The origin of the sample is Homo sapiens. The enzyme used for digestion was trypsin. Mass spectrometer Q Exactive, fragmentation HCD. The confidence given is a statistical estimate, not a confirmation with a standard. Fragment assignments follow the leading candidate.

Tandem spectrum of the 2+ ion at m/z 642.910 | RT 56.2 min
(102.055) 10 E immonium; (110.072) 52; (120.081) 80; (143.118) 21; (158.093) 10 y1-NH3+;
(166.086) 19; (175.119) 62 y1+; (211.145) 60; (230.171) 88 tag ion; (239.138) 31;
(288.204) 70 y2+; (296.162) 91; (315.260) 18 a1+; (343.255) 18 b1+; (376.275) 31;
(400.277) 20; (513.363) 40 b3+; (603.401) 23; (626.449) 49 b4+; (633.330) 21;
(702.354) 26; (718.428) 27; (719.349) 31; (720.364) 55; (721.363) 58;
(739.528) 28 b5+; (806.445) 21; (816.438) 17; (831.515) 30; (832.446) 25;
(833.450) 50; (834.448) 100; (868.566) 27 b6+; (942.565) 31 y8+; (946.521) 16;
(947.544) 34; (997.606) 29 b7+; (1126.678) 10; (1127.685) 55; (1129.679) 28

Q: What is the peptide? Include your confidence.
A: [TMT6plex]-LAVILEELR, 0.99